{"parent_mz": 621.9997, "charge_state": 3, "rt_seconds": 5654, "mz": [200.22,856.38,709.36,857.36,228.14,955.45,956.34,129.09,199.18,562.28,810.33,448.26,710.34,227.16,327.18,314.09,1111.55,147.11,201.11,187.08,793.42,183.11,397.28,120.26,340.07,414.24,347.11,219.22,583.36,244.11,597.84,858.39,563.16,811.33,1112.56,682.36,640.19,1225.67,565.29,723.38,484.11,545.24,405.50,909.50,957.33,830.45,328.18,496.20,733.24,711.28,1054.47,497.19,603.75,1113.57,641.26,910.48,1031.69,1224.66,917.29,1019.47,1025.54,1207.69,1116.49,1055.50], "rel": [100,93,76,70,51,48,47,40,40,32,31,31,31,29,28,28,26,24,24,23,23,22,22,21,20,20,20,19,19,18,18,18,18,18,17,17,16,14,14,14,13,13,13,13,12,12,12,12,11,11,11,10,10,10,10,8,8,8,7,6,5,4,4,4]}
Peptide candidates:
- NLVSPELGVVFFNTAEK	0.99
Modified residues: none
Calculated monoisotopic mass: 1862.9778 Da
Intensity explained: 54%
Backbone bonds with an ion: 13 of 16
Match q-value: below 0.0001
What each peak is: 147.11 [y1]; 347.11 [y3]; 448.26 [y4]; 562.28 [y5]; 709.36 [y6]; 856.38 [y7]; 955.45 [y8]; 1054.47 [y9]; 1111.55 [y10]; 1224.66 [y11]; 228.14 [b2]; 327.18 [b3]; 414.24 [b4]; 640.19 [b6]; 810.33 [b8]; 909.50 [b9]; 129.09 [y1-H2O]; 545.24 [y5-NH3]; 1207.69 [y11-NH3]; 793.42 [b8-NH3]; 200.22 [a2]; 710.34 [y6 isotope]; 811.33 [b8 isotope]; 910.48 [b9 isotope]; 1055.50 [y9 isotope]; 1112.56 [y10 isotope]

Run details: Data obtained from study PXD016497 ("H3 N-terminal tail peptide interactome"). Sample organism: Xenopus laevis. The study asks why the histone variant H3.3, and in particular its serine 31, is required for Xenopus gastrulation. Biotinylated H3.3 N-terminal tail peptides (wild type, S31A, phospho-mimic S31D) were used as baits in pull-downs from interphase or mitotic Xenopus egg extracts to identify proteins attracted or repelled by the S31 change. Recorded for this sample: material: egg extract; extract: biotinylated H3.3 N-terminal tail peptide pull-down, streptavidin beads. enzyme=trypsin. The instrument was Orbitrap Fusion, and the fragmentation method was HCD. Fragment masses are of low resolution, good to about 0.5 m/z.